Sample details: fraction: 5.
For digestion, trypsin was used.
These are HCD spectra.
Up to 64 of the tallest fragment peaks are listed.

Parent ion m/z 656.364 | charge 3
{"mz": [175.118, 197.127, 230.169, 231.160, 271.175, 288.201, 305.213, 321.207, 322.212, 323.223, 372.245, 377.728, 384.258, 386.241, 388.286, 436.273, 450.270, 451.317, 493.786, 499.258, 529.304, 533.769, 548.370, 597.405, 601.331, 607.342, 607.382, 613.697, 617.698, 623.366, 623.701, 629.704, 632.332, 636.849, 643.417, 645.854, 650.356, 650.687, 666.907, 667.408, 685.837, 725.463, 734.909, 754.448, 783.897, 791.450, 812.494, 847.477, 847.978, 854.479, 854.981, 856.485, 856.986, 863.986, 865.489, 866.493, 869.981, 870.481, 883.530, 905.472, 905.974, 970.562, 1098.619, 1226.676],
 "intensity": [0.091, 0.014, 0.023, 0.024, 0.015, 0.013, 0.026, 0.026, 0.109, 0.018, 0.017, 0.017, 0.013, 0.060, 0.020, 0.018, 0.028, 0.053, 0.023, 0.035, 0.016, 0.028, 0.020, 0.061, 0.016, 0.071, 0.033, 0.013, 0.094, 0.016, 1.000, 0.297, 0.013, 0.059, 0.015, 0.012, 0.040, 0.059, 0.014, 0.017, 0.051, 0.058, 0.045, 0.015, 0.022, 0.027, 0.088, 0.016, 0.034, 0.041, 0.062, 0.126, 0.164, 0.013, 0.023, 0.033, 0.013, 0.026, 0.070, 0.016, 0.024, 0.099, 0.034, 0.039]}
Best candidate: [+304.2071]-RLS[+79.9663]QQSASGAPVLLR
Match confidence: confident, 98%
Theoretical neutral mass: 1966.0686 Da | Matched intensity: 62% | Cleavages seen: 11 of 14 | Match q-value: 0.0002 | Residues the ladder does not order: L2-S3, G9-A10, P11-V12
Peak labels: 175.118 y1, 197.127 internal PV, 231.160 b1²⁺, 271.175 y2-NH3, 288.201 y2, 305.213 tag ion, 322.212 b3-H3PO4²⁺, 384.258 y3-NH3, 386.241 b4-H3PO4²⁺, 450.270 b5-H3PO4²⁺, 493.786 b6-H3PO4²⁺, 499.258 b5²⁺, 529.304 b7-H3PO4²⁺, 533.769 b6-H2O²⁺, 597.405 y5, 601.331 b9-H3PO4²⁺, 623.701 prec-H3PO4³⁺, 636.849 b10-H3PO4²⁺, 643.417 b3-H3PO4, 650.356 prec-H2O³⁺, 650.687 prec-NH3³⁺, 685.837 b10²⁺, 725.463 y7, 734.909 b12-H3PO4²⁺, 783.897 b12²⁺, 791.450 b13-H3PO4²⁺, 812.494 y8, 883.530 y9, 970.562 y10, 1098.619 y11, 1226.676 y12